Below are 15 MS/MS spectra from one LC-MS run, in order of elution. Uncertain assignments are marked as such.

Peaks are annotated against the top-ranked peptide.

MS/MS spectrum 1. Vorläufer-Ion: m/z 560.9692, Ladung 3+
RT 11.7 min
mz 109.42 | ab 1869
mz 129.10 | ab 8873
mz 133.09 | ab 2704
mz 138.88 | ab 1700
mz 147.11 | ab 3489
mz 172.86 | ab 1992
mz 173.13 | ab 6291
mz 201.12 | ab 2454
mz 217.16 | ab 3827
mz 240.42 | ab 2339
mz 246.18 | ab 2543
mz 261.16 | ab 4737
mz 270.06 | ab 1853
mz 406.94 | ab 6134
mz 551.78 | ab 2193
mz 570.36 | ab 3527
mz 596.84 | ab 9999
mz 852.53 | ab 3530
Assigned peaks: y1 = 147.11, y2 = 261.16, y5 = 570.36, y8 = 852.53, y11 2+ = 596.84, b2 = 201.12, y1-H2O = 129.10, a2 = 173.13
Sequence: LSSSNPNEGPKPVLNK
Certainty: fairly high
Competing matches: none
Chemical formula: C72H121N21O25 | Explained intensity: 61% | Neutral mass: 1679.886 Da

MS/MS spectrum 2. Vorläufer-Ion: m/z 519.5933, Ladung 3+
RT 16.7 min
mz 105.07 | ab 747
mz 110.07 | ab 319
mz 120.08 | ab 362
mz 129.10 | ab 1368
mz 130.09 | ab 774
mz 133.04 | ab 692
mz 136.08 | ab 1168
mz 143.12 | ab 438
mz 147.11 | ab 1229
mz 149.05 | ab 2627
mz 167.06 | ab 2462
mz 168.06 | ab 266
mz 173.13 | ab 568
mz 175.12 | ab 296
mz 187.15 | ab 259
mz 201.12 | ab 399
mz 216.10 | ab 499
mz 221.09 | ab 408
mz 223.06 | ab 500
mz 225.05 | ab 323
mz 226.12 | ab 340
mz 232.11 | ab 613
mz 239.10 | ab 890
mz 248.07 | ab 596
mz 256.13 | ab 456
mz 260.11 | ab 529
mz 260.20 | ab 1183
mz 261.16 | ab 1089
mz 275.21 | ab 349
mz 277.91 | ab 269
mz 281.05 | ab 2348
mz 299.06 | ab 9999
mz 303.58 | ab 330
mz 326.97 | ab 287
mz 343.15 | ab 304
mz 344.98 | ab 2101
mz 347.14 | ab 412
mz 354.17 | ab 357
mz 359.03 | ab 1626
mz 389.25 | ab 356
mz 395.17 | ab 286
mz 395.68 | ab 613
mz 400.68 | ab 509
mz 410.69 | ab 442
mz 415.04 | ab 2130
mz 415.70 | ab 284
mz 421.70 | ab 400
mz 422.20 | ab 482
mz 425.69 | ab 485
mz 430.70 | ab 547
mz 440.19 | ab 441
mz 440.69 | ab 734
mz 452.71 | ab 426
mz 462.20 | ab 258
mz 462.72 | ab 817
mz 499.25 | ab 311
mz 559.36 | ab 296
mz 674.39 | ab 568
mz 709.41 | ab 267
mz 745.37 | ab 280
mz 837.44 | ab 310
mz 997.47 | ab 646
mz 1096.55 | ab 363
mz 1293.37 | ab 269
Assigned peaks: y1 = 147.11, y2 = 275.21, y3 = 389.25, y5 = 559.36, y6 = 674.39, y7 = 837.44, y8 = 997.47, y8 2+ = 499.25, y9 = 1096.55, b2 = 201.12, y1-H2O = 129.10, y1-NH3 = 130.09, b3-H2O = 343.15, a2 = 173.13, imm. C(cam) = 133.04, imm. Y = 136.08
Sequence: LSC(+57.02)VVC(+57.02)YDAVNKK at M+1
Certainty: fairly high
Competing matches: none
Chemical formula: C66H110N18O21S2 | Explained intensity: 19% | Neutral mass: 1555.758 Da (M+1 peak)

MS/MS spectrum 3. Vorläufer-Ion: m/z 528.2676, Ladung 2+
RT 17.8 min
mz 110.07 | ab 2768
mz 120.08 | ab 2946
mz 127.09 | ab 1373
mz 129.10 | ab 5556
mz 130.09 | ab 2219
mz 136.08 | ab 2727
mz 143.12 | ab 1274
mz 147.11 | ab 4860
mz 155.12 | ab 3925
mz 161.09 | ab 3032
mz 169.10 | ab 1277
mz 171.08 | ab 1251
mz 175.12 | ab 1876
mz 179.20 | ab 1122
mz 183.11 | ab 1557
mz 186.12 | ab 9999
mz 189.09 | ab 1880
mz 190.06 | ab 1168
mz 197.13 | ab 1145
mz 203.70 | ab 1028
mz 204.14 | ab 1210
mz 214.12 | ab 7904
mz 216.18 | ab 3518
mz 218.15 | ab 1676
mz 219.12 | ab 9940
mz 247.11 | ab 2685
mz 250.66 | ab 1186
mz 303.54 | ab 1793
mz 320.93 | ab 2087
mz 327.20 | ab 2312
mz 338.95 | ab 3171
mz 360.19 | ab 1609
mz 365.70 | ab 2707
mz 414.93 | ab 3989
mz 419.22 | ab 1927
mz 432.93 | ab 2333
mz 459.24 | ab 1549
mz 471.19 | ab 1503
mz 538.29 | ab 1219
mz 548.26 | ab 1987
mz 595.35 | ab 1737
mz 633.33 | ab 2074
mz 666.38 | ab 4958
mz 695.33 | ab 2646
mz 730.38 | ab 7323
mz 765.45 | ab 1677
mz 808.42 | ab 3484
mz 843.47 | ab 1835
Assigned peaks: y1 = 147.11, y2 = 204.14, y4 = 419.22, y5 = 548.26, y6 = 695.33, y7 = 808.42, b2 = 247.11, b3 = 360.19, y1-H2O = 129.10, y1-NH3 = 130.09, y2-H2O = 186.12, b2-CH4SO = 183.11, a2 = 219.12, imm. F = 120.08
Sequence: M(+15.99)VLFENTGK at M+1
Certainty: high
Competing matches: none
Chemical formula: C46H75N11O15S | Explained intensity: 39% | Neutral mass: 1054.521 Da (M+1 peak)

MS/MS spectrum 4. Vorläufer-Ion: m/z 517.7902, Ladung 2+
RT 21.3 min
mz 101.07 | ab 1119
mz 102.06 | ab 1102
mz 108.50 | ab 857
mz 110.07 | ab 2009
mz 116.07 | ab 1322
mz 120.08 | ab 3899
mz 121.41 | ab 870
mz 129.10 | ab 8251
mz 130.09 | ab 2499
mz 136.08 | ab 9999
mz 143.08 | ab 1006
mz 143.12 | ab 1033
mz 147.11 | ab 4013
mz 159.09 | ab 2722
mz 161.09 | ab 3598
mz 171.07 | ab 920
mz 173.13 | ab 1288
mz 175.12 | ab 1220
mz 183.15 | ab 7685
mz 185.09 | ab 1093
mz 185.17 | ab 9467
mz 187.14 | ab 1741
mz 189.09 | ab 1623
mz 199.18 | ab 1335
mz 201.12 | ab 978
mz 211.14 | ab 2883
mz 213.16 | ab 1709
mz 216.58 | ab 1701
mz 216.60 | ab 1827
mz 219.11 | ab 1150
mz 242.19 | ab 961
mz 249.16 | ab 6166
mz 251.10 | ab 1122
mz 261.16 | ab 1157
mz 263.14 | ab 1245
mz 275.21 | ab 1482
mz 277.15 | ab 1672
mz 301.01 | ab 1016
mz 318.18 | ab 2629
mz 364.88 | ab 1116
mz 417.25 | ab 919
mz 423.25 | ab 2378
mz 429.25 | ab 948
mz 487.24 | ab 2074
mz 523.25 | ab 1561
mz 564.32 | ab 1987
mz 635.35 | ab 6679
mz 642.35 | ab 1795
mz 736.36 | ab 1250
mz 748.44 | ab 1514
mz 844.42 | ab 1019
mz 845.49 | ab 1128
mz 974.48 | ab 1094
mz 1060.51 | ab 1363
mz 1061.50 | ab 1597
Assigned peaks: y1 = 147.11, y2 = 261.16, y3 = 318.18, y4 = 417.25, y5 = 564.32, y6 = 635.35, y7 = 748.44, y8 = 845.49, y8 2+ = 423.25, b2 = 189.09, y1-H2O = 129.10, y1-NH3 = 130.09, b2-H2O = 171.07, a2 = 161.09, int PIAF = 429.25, imm. F = 120.08
Sequence: TSPIAFVGNK at M+1
Certainty: high
Competing matches: none
Chemical formula: C47H76N12O14 | Explained intensity: 35% | Neutral mass: 1033.566 Da (M+1 peak)

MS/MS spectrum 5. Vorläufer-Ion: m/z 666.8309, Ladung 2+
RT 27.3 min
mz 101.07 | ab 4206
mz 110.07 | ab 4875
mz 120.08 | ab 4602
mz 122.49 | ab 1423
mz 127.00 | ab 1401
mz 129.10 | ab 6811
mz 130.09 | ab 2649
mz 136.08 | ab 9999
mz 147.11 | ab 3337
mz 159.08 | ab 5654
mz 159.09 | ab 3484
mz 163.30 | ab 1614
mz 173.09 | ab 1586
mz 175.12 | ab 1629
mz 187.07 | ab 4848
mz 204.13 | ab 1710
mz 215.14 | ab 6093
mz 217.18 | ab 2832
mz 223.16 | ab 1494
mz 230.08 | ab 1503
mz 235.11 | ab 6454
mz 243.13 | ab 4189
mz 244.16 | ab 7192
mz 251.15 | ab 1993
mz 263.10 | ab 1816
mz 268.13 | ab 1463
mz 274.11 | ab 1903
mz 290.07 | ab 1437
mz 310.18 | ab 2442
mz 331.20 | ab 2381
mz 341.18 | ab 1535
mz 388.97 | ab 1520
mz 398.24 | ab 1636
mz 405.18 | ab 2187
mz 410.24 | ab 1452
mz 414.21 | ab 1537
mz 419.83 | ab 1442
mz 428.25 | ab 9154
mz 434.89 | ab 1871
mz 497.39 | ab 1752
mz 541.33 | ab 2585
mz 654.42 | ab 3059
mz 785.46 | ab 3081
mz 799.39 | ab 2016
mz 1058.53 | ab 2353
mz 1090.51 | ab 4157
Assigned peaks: y1 = 147.11, y2 = 244.16, y3 = 331.20, y4 = 428.25, y5 = 541.33, y6 = 654.42, y7 = 785.46, b2 = 187.07, b3 = 274.11, y1-H2O = 129.10, y1-NH3 = 130.09, y4-H2O = 410.24, a2 = 159.08
Sequence: DASGSEMLLPSPK at M+1
Certainty: high
Competing matches: none
Chemical formula: C56H94N14O21S | Explained intensity: 37% | Neutral mass: 1331.647 Da (M+1 peak)

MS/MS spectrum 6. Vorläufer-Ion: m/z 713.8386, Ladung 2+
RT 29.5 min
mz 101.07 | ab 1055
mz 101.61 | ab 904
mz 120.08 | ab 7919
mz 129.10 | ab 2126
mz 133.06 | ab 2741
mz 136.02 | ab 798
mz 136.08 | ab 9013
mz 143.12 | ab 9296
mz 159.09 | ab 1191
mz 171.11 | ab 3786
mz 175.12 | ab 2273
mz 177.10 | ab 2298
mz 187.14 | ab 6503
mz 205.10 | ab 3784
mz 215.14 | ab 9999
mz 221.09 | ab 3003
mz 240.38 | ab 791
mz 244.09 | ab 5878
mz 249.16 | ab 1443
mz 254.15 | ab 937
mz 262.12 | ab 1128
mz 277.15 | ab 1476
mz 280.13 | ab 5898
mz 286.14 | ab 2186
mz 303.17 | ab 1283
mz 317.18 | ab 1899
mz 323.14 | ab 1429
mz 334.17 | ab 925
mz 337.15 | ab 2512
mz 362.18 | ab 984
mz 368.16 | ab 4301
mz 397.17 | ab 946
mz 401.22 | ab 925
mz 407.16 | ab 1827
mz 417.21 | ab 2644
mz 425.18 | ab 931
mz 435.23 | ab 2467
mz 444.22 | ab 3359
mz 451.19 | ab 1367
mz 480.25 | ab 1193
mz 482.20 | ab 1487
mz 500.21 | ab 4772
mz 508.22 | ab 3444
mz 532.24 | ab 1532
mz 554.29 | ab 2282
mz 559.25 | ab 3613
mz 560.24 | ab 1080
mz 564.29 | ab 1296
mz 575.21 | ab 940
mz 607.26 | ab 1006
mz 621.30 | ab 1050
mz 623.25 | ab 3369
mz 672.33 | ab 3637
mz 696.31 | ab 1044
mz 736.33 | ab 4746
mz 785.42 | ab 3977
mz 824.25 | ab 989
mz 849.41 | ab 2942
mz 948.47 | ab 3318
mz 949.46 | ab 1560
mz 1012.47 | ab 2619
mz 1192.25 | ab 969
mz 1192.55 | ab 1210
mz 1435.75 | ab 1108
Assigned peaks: y1 = 175.12, y4 = 508.22, y5 = 623.25, y6 = 736.33, y7 = 849.41, y8 = 1012.47, b2 = 171.11, b3 = 286.14, y4-CH4SO = 444.22, y8-CH4SO = 948.47, b4-NH3 = 397.17, b5-H2O = 559.25, b5-NH3 = 560.24, b6-H2O = 672.33, b7-H2O = 785.42, a2 = 143.12, int DQY = 407.16, imm. Q = 101.07, imm. Y = 136.08
Sequence: GIDQYLIDM(+15.99)GER at M+1
Certainty: high
Competing matches: none
Chemical formula: C60H96N16O22S | Explained intensity: 39% | Neutral mass: 1425.663 Da (M+1 peak)

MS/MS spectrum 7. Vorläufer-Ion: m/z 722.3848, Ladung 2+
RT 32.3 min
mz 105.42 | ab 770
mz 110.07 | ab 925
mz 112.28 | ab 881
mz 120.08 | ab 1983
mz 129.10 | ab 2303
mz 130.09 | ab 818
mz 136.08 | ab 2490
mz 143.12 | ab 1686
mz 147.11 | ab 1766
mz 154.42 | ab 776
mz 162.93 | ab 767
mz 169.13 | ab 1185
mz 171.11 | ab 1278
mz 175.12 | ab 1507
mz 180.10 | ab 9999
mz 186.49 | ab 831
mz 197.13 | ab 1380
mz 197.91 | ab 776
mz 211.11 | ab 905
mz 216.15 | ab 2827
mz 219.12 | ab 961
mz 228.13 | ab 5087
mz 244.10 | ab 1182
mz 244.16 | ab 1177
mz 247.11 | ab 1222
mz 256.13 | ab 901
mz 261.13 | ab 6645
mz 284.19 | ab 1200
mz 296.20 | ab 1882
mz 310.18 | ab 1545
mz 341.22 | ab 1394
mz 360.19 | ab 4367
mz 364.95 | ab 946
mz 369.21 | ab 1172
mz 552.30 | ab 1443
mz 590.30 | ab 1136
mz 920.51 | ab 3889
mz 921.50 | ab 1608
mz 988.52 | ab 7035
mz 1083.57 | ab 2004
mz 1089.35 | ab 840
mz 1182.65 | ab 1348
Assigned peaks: y1 = 147.11, y2 = 310.18, y4 = 552.30, y8 = 920.51, y9 = 1083.57, y10 = 1182.65, b2 = 261.13, b3 = 360.19, y1-H2O = 129.10, y1-NH3 = 130.09, b2-CH4SO = 197.13, b3-CH4SO = 296.20, int PSA = 256.13, int PSAL = 369.21, imm. Y = 136.08
Sequence: IM(+15.99)VYPSALLEYK at M+1
Certainty: high
Competing matches: none
Chemical formula: C68H107N13O19S | Explained intensity: 40% | Neutral mass: 1442.755 Da (M+1 peak)

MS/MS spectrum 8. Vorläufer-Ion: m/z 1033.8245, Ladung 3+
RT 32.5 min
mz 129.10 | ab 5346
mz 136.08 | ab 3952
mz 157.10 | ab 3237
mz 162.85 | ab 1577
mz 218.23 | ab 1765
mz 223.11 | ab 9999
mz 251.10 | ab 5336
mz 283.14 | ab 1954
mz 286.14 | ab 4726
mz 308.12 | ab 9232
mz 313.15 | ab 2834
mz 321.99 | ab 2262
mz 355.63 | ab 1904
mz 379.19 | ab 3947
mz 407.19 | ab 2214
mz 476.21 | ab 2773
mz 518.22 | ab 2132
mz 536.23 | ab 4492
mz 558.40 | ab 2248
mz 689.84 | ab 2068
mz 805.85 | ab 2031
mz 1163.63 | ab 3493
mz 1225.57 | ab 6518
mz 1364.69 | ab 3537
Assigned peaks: y5 = 558.40, y10 = 1163.63, y12 = 1364.69, y21 2+ = 1225.57, b2 = 251.10, b3 = 308.12, b4 = 407.19, b5 = 536.23, y1-H2O = 129.10, b5-H2O = 518.22, a2 = 223.11, a4 = 379.19, int GV = 157.10, int GVE = 286.14, int PTN = 313.15, int PTNY = 476.21, imm. Y = 136.08
Sequence: SYGVEIPTNYSYSC(+57.02)INSPSEYEAVLKK at M+1
Certainty: fairly high
Competing matches: none
Chemical formula: C138H208N32O47S | Explained intensity: 85% | Neutral mass: 3098.452 Da (M+1 peak)

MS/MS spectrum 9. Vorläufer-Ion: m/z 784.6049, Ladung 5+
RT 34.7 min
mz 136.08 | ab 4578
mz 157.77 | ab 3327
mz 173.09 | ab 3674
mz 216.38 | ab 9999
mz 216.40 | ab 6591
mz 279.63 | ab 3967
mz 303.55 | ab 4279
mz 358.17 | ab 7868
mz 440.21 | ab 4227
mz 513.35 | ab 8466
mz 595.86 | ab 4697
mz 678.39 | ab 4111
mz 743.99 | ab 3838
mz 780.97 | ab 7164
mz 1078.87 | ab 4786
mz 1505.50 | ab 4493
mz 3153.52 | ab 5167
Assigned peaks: y4 = 513.35, y13 2+ = 780.97, b2 = 173.09, b4 = 358.17, b5-NH3 = 440.21, int PIRPVD = 678.39
Sequence: TANAVVDEN(+0.98)GSIM(+15.99)IHTLEGAMNAQEIPIRPVDKPLR at M+2
Certainty: low
Competing matches: TANAVVDENGSIM(+15.99)IHTLEGAMN(+0.98)AQEIPIRPVDKPLR at M+2, very low
Neutral mass: 3917.988 Da (M+2 peak)

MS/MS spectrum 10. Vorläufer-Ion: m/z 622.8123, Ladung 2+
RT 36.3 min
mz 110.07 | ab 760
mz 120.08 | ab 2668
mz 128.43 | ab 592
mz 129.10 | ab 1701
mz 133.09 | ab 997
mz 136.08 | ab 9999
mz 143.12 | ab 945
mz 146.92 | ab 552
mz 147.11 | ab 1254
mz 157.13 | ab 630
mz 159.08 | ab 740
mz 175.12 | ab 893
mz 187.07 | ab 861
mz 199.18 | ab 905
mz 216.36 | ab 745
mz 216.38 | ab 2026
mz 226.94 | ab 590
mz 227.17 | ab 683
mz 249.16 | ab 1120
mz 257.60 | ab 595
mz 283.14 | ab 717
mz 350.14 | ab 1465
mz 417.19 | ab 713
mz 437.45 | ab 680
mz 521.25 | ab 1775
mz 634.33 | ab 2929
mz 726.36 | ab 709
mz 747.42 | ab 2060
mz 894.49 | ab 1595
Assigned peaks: y1 = 175.12, y4 = 521.25, y5 = 634.33, y6 = 747.42, y7 = 894.49, b2 = 187.07, b3 = 350.14, y3-NH3 = 417.19, a2 = 159.08, int IL-CO = 199.18, int IL = 227.17, imm. F = 120.08, imm. Y = 136.08
Sequence: DAYFILSC(+57.02)VR at M+1
Certainty: high
Competing matches: none
Chemical formula: C56H86N14O16S | Explained intensity: 65% | Neutral mass: 1243.610 Da (M+1 peak)

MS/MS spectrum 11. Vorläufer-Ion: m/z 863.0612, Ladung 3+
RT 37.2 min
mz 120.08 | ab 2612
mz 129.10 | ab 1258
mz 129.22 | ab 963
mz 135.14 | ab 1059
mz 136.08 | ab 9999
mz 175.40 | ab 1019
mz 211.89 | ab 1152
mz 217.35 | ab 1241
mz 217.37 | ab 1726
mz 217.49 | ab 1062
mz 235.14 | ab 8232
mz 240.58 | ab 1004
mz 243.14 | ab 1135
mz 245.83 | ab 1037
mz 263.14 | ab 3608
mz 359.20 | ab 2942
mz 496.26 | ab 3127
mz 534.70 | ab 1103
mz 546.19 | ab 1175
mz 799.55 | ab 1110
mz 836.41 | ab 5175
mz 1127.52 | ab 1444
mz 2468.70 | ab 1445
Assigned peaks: y3 = 359.20, y4 = 496.26, y7 = 836.41, y9 = 1127.52, b2 = 263.14, a2 = 235.14, imm. F = 120.08, imm. Y = 136.08
Sequence: YVESAFWNFDSLYQPQDHPSR at M+1
Certainty: fairly high
Competing matches: none
Chemical formula: C119H160N30O36 | Explained intensity: 68% | Neutral mass: 2586.162 Da (M+1 peak)

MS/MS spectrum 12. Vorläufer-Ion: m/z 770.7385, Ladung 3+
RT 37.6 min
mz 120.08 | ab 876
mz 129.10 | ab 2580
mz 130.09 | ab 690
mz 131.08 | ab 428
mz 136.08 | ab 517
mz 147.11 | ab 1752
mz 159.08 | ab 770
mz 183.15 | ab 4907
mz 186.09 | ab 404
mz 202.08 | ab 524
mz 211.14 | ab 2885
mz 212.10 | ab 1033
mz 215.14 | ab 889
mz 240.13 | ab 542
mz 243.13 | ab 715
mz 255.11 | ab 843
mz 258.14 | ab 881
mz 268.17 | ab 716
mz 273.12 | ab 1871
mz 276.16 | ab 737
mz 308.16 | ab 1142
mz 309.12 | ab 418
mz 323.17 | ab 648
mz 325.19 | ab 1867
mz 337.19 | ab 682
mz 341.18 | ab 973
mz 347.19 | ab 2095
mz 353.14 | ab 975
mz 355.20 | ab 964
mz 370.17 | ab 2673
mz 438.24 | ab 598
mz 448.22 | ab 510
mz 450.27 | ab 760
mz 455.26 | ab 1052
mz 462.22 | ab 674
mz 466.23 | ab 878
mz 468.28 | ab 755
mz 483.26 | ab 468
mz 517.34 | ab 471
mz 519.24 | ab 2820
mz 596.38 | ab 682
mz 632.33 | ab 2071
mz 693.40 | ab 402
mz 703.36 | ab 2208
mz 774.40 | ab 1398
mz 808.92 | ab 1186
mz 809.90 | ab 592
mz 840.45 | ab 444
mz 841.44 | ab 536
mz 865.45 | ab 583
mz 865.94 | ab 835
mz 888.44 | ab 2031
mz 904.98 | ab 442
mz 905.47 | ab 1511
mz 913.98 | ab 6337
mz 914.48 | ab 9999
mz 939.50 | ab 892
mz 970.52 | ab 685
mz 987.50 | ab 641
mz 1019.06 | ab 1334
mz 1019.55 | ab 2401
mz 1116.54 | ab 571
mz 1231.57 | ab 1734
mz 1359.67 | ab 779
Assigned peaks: y1 = 147.11, y2 = 276.16, y3 = 347.19, y4 = 462.22, y5 = 519.24, y6 = 632.33, y7 = 703.36, y8 = 774.40, y9 = 888.44, y10 = 987.50, y11 = 1116.54, y12 = 1231.57, y13 = 1359.67, y16 2+ = 808.92, y17 2+ = 865.45, y18 2+ = 913.98, y19 2+ = 970.52, y20 2+ = 1019.06, b2 = 159.08, b3 = 273.12, b4 = 370.17, b5 = 483.26, b7 = 693.40, y1-H2O = 129.10, y1-NH3 = 130.09, y2-H2O = 258.14, y18-H2O 2+ = 904.98, y18-NH3 2+ = 905.47, b3-H2O = 255.11, b4-NH3 = 353.14, b5-NH3 = 466.23, a2 = 131.08, a5 = 455.26, int PL-CO = 183.15, int NA = 186.09, int SN = 202.08, int PL = 211.14, int NP = 212.10, int PLG = 268.17, int NPL = 325.19, int PLGS = 355.20, int PLGSL = 468.28, int PLGSLK = 596.38, y17 2+ isotope = 865.94, y18 2+ isotope = 914.48
Sequence: ASNPLPLGSLKDEVNAALGDAEK at M+1
Certainty: high
Competing matches: none
Chemical formula: C99H165N27O36 | Explained intensity: 83% | Neutral mass: 2309.194 Da (M+1 peak)

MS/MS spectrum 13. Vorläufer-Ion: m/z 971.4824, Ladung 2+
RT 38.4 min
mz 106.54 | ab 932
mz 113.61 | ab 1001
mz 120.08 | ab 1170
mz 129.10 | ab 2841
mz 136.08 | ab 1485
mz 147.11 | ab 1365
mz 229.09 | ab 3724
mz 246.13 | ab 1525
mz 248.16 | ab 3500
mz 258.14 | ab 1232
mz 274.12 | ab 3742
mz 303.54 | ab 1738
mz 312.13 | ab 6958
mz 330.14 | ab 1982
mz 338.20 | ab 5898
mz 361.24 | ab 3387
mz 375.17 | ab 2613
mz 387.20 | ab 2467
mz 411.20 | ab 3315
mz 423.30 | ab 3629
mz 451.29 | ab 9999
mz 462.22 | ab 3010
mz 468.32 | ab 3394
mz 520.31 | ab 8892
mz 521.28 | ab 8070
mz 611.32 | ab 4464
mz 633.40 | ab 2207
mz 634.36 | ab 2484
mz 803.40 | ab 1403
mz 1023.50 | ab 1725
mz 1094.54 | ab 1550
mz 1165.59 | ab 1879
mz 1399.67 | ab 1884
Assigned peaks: y1 = 147.11, y4 = 462.22, y7 = 803.40, y9 = 1023.50, y10 = 1094.54, y11 = 1165.59, y13 = 1399.67, b2 = 229.09, b3 = 330.14, y1-H2O = 129.10, y2-H2O = 258.14, b3-H2O = 312.13, b4-H2O = 411.20, b6-H2O = 611.32, imm. F = 120.08, imm. Y = 136.08
Sequence: NNTVLSFAAGYVELGEEK at M+1
Certainty: high
Competing matches: none
Chemical formula: C86H133N21O30 | Explained intensity: 38% | Neutral mass: 1940.950 Da (M+1 peak)

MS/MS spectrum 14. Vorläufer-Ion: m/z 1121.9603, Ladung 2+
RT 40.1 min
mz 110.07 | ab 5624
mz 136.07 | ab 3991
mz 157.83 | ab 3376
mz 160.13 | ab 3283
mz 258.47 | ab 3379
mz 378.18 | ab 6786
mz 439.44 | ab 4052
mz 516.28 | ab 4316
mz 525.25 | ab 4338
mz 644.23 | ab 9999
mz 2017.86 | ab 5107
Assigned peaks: y3 = 378.18, y4 = 525.25, b5 = 644.23, imm. H = 110.07, imm. Y = 136.07
Sequence: DFDHEIYNYC(+57.02)VDFFC(+57.02)AK
Certainty: low
Competing matches: none
Neutral mass: 2241.906 Da

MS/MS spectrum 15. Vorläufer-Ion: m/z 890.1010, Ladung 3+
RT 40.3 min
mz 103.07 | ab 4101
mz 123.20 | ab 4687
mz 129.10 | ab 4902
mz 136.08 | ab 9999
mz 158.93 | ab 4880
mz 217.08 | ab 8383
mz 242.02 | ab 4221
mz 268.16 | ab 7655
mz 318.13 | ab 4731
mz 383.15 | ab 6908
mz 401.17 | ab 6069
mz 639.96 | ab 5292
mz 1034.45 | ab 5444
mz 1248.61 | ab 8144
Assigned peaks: y8 = 1034.45, y10 = 1248.61, b2 = 217.08, b3 = 318.13, b4-H2O = 401.17, int PLG = 268.16, imm. Y = 136.08
Sequence: TDTTYPLGIMDVLTIQSTNEHYR
Certainty: low
Competing matches: none
Neutral mass: 2667.281 Da

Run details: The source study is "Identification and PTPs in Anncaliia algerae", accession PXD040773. Sample: Anncaliia algerae. Conditions of this sample: material: purified polar tubes from germinated spores; extract: total extract: 2.5% SDS with 100 mM DTT. Cleavage enzyme: trypsin. Run on Q Exactive HF, fragmented with HCD.